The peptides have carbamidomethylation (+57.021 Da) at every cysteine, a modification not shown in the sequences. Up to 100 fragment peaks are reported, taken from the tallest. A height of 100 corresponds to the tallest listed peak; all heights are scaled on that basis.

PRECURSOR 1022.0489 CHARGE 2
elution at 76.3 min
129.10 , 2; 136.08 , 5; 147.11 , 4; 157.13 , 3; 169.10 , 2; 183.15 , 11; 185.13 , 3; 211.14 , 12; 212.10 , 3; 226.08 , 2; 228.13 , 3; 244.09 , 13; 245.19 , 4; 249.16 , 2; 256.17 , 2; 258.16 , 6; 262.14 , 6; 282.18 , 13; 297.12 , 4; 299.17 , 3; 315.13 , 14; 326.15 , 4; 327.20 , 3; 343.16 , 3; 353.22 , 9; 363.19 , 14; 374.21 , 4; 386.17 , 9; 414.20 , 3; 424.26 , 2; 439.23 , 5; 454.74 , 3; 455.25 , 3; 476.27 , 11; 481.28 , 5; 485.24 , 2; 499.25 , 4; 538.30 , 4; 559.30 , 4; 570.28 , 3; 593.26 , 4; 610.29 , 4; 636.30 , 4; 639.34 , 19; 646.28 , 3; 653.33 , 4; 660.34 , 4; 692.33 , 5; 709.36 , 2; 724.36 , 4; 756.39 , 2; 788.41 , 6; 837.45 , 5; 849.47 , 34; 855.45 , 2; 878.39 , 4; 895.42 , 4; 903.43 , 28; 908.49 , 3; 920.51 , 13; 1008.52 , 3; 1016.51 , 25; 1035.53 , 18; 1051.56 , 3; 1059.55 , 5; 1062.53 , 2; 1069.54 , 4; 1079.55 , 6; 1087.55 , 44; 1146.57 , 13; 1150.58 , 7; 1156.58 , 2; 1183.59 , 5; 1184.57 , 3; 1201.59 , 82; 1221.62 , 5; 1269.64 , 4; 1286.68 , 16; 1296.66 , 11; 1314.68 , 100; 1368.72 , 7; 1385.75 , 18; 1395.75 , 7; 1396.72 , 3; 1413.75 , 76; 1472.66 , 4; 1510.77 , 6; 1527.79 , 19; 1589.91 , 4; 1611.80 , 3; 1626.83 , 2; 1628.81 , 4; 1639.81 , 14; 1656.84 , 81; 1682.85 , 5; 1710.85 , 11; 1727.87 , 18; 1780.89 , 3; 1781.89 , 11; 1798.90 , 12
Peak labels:
int(LA-CO): 157.13
int(LA): 185.13
int(NE-H2O): 226.08
int(NL): 228.13
int(NE): 244.09
y2+: 245.19
int(AAL): 256.17
b2+: 258.16
int(NEA-H2O): 297.12
int(LAN): 299.17
int(NEA): 315.13
int(NLV): 327.20
int(VNE): 343.16
int(NEAA): 386.17
int(DLAN): 414.20
b5+: 559.30
b6+: 660.34
b8+: 788.41
b9+: 903.43
b10+: 1016.51
a11+: 1059.55
b11-H2O+: 1069.54
b11+: 1087.55
b12-H2O+: 1183.59
b12-NH3+: 1184.57
b12+: 1201.59
a13+: 1286.68
b13-H2O+: 1296.66
b13+: 1314.68
a14+: 1385.75
b14-NH3+: 1396.72
b14+: 1413.75
b15-NH3+: 1510.77
b15+: 1527.79
b16-NH3+: 1639.81
b16+: 1656.84
b17-NH3+: 1710.85
b17+: 1727.87
b18-H2O+: 1780.89
b18-NH3+: 1781.89
b18+: 1798.90
Peptide call: RTPGFTGADLANLVNEAALL
Match probability: 0.99
PTMs: none
Molecular formula: C90H147N25O29
Error: +1.8 ppm
Share of listed intensity explained: 66%
Bond coverage: 14 of 19
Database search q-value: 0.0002
Termini: one end was not made by the enzyme
Stretches of unproven order: R1-T2, P3-F5, G7-A8

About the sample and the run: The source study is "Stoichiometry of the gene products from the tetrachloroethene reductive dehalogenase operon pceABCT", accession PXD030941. The enzyme used for digestion was trypsin. The data come from Orbitrap Exploris 480.